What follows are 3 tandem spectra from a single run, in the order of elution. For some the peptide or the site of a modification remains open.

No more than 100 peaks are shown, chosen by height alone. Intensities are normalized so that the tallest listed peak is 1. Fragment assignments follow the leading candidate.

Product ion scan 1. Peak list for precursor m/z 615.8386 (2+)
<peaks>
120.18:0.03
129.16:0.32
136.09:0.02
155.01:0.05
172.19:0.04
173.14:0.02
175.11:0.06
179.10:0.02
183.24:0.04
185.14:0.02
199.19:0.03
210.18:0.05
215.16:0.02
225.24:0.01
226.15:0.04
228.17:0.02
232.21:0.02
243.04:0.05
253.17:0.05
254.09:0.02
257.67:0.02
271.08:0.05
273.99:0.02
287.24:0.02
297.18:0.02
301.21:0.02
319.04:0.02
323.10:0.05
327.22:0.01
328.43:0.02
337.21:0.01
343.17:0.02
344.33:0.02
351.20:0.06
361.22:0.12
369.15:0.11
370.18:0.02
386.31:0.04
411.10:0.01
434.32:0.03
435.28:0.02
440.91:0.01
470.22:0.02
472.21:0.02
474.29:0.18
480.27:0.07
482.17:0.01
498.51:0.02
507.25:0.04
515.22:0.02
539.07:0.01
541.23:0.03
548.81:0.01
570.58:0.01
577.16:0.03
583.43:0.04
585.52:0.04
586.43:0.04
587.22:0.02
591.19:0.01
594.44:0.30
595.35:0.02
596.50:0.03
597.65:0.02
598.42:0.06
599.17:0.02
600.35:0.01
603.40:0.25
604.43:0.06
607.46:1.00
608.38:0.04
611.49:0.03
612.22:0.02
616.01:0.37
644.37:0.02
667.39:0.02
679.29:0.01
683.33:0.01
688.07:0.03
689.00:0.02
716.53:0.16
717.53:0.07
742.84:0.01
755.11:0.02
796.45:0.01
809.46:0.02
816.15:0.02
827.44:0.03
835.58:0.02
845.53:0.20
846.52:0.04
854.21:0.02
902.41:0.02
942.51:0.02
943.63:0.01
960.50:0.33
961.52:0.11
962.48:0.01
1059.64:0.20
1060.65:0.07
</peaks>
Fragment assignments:
  175.11 y1
  361.22 y3
  474.29 y4
  603.40 y5
  716.53 y6
  845.53 y7
  960.50 y8
  1059.64 y9
  172.19 b1
  271.08 b2
  386.31 b3
  343.17 y3-H2O
  827.44 y7-H2O
  253.17 b2-H2O
  369.15 b3-NH3
  243.04 a2
  370.18 b3-NH3 M+1
  604.43 y5 M+1
  717.53 y6 M+1
  846.52 y7 M+1
  961.52 y8 M+1
  1060.65 y9 M+1
Call: (carb)-KVDELELSVR, strong
Precursor mass error: +0.9 ppm
Source protein: DNA-directed RNA polymerase subunit alpha (rpoA, B7L0S5)
Residues the ladder does not order: S8-V9

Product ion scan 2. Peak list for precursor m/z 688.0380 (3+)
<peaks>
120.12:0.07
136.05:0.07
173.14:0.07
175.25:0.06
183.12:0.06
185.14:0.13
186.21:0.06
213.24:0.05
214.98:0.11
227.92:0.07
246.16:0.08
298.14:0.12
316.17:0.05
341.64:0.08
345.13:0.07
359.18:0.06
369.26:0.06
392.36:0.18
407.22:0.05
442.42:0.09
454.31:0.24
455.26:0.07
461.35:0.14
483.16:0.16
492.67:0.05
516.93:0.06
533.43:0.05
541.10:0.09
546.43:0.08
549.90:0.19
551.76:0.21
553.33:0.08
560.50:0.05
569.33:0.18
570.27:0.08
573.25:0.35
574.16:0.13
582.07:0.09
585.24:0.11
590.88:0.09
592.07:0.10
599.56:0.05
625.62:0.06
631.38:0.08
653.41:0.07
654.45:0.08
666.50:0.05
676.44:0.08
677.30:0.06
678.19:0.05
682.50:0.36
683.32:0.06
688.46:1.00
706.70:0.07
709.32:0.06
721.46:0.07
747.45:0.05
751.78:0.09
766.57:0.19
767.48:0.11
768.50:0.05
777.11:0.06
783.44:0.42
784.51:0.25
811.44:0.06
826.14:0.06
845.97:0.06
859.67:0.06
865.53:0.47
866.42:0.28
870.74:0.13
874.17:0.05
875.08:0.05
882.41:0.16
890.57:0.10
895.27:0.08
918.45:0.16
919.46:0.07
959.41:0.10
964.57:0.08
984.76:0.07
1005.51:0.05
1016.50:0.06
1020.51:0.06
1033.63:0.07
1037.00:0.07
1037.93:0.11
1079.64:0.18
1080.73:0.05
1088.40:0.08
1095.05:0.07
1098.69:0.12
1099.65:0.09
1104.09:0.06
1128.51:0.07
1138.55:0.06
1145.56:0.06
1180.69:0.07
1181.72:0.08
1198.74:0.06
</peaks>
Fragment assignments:
  175.25 y1
  246.16 y2
  454.31 y4
  569.33 y5
  682.50 y6
  783.44 y7
  392.36 y7²⁺
  882.41 y8
  1098.69 y10
  549.90 y10²⁺
  599.56 y11²⁺
  811.44 y15²⁺
  653.41 b6
  766.57 b7
  865.53 b8
  964.57 b9
  483.16 b9²⁺
  1079.64 b10
  1180.69 b11
  747.45 b14²⁺
  455.26 y4 M+1
  570.27 y5 M+1
  683.32 y6 M+1
  767.48 b7 M+1
  784.51 y7 M+1
  866.42 b8 M+1
  1080.73 b10 M+1
  1099.65 y10 M+1
Call: (carb)-AAVRPDLVVDTVTLDHAAR, weak

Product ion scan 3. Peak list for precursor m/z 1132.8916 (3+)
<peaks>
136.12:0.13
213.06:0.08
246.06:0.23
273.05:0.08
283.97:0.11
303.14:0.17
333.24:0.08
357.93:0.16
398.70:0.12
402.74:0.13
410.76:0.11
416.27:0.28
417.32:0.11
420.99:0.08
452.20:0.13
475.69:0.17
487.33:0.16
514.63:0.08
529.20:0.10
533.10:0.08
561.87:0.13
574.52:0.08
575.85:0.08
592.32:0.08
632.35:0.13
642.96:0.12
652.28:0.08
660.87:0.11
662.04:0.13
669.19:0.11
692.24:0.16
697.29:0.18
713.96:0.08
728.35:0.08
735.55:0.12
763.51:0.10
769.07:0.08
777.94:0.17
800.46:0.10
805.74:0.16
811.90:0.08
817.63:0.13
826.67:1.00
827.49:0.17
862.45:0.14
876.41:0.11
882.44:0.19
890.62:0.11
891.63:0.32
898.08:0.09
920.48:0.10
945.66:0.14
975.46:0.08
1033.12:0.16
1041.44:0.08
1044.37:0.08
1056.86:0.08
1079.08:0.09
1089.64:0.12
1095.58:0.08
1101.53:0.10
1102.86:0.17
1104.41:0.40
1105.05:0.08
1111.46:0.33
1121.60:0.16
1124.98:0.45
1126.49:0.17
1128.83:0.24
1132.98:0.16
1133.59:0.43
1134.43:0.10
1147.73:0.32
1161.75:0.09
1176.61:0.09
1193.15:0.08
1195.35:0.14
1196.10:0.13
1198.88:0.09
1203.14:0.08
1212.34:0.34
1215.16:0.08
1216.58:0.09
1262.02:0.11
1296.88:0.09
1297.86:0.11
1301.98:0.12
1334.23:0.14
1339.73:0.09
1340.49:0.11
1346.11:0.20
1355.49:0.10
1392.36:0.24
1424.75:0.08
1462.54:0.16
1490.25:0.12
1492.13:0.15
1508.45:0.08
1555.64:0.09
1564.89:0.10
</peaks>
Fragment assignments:
  416.27 y4
  660.87 y12²⁺
  777.94 y14²⁺
  826.67 y15²⁺
  890.62 y16²⁺
  1104.41 y21²⁺
  1147.73 y22²⁺
  1296.88 y25²⁺
  876.41 b8
  652.28 y6-NH3
  800.46 b16-H2O²⁺
  1215.16 b23-H2O²⁺
  246.06 b2 or y2
  303.14 y3 or b3
  975.46 b9 or y18²⁺
Call: (carb)-AMGLNC(cam)DAVQSGISGLQPFSC(cam)PLPSPRPLGAR, very weak

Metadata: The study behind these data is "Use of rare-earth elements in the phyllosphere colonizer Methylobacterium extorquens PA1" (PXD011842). The sample under study is from Methylorubrum extorquens PA1. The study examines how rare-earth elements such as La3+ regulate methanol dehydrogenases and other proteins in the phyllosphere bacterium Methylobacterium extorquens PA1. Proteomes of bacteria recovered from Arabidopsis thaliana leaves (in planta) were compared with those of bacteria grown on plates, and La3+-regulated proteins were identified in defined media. Conditions of this sample: strain: PA1; material: bacterial cells. Cleaved with trypsin. For these measurements the instrument was Orbitrap Fusion and fragmentation was done by HCD. Fragment masses are of low resolution, good to about 0.5 m/z.